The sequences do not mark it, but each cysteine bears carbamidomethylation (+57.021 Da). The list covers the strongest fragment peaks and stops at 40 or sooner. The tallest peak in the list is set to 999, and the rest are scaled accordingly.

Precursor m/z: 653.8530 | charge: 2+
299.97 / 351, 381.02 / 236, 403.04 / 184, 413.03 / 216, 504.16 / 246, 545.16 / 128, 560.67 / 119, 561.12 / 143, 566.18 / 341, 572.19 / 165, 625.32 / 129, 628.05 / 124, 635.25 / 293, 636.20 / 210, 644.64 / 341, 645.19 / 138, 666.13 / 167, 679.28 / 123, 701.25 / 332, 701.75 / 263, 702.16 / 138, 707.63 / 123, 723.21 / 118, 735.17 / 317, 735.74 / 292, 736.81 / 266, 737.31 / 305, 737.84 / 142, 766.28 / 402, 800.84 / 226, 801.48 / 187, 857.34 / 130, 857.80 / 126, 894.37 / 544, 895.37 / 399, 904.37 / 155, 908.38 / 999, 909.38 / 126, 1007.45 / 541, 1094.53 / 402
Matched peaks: 403.04 [y5]; 566.18 [y6]; 679.28 [y7]; 766.28 [y8]; 894.37 [y9]; 1007.45 [y10]; 504.16 [y10(2+)]; 560.67 [y11(2+)]; 299.97 [b3]; 413.03 [b4]; 904.37 [b8]; 723.21 [b7-18]; 644.64 [p-18(2+)]; 895.37 [y9 isotope]
Suggested sequence: DAIIQSLYGGAAK
ID confidence: high, 99%
Mods: none | Elemental formula: C58H95N15O19 | Explained intensity: 40% | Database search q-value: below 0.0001

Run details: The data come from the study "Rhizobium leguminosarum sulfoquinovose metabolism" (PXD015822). Organism of origin: Rhizobium cf. leguminosarum. Experimental condition: material: whole cell lysate; treatment: sulfoquinovose. Protease: trypsin. Instrument = LTQ Orbitrap Elite; fragmentation = CID. Fragment masses are of low resolution, good to about 0.5 m/z.